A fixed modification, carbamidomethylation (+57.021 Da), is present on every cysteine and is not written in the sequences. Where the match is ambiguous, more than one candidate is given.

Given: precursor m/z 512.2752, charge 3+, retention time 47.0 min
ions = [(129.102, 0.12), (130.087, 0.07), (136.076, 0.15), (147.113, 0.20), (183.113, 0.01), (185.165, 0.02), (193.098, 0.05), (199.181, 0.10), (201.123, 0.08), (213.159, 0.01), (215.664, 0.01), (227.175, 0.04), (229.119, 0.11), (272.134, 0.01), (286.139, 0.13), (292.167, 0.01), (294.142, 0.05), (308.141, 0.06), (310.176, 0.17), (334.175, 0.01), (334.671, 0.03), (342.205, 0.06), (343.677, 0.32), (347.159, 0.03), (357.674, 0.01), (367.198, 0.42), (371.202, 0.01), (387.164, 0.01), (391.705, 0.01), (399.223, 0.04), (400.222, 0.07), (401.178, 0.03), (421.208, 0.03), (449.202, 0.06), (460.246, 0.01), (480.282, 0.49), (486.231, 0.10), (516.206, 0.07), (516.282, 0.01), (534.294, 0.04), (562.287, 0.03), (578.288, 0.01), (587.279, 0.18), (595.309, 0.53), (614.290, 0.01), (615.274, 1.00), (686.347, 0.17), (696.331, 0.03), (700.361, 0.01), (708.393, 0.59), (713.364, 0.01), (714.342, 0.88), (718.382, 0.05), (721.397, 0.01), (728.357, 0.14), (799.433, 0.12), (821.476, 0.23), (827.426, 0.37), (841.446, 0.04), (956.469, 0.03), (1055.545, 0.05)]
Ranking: {"VDRDEVLLDIGYK": "99%"}
Modified residues: none | Molecular formula: C68H111N17O23 | Theoretical neutral mass: 1533.8039 Da | Share of listed intensity explained: 87% | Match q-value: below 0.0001 | Species: Frankia alni | Precursor neutral mass: 1533.804 Da | Residues whose order the peaks leave open: D2-R3
Matched peaks:
y1-H2O+ 129.102
y1-NH3+ 130.087
imm. Y 136.076
y1+ 147.113
internal VL-CO 185.165
internal LL-CO 199.181
internal EV-CO 201.123
internal VL 213.159
internal LL 227.175
internal EV 229.119
internal DR 272.134
internal DIG 286.139
y2-H2O+ 292.167
b5++ 308.141
y2+ 310.176
internal IGY 334.175
internal EVL 342.205
b6++ 357.674
y3+ 367.198
b3+ 371.202
internal DRD 387.164
internal LDIG 399.223
internal RDE 401.178
internal DIGY 449.202
y4+ 480.282
b4+ 486.231
internal DRDE 516.206
y5-NH3+ 578.288
a5+ 587.279
y5+ 595.309
b5+ 615.274
b12-NH3++ 686.347
b6-H2O+ 696.331
y6+ 708.393
b6+ 714.342
y12++ 718.382
a7+ 799.433
y7+ 821.476
b7+ 827.426
b9+ 1055.545

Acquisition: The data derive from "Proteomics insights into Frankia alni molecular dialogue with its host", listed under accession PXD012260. The sample was prepared from Frankia alni ACN14a. Sample details: strain: ACN14a. Proteolytic enzyme: trypsin. Acquired on Q Exactive.